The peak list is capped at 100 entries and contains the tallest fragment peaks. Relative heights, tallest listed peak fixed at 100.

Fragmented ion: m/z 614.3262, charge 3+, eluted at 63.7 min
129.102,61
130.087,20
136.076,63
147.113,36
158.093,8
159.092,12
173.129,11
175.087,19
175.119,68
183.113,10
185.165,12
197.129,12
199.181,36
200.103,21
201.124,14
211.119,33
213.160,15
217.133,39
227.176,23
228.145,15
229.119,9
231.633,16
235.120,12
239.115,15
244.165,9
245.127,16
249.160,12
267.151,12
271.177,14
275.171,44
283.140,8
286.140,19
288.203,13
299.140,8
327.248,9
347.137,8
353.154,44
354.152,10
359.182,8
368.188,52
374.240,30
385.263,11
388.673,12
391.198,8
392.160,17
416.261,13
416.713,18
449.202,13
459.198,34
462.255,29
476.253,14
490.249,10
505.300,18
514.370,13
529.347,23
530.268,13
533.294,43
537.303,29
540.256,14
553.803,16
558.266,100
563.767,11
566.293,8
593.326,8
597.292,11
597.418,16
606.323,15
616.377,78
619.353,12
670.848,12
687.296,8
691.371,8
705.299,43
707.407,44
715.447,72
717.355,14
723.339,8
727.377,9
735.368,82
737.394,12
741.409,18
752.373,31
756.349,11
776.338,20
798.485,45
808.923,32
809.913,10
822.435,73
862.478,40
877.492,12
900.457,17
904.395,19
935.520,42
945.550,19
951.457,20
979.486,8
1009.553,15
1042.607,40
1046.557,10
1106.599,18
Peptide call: ARPHAW(ox)PFM(ox)VSLQLR - 90%
Calculated mass: 1839.9566 Da
Mass error: +0.1 ppm
Bond coverage: 12 of 14
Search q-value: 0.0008
From protein: Neutrophil elastase (ELANE, P08246)
Species: Homo sapiens
Interpreted peaks: 175.119 = y1, 288.203 = y2, 416.261 = y3, 529.347 = y4, 616.377 = y5, 715.447 = y6, 862.478 = y7, 1009.553 = y8, 1106.599 = y9, 553.803 = y9²⁺, 228.145 = b2, 462.255 = b4, 231.633 = b4²⁺, 533.294 = b5, 267.151 = b5²⁺, 735.368 = b6, 368.188 = b6²⁺, 416.713 = b7²⁺, 979.486 = b8, 490.249 = b8²⁺, 563.767 = b9²⁺, 158.093 = y1-NH3, 271.177 = y2-NH3, 798.485 = y7-CH4SO, 945.550 = y8-CH4SO, 1042.607 = y9-CH4SO, 211.119 = b2-NH3, 717.355 = b6-H2O, 359.182 = b6-H2O²⁺, 505.300 = a5, 159.092 = imm. W

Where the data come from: The biological material was derived from Homo sapiens. Experimental condition: material: wound fluid; clinical group: fingertip amputation wound; treatment: silicone finger cap. Proteolytic enzyme: trypsin. These spectra were measured on Q Exactive HF.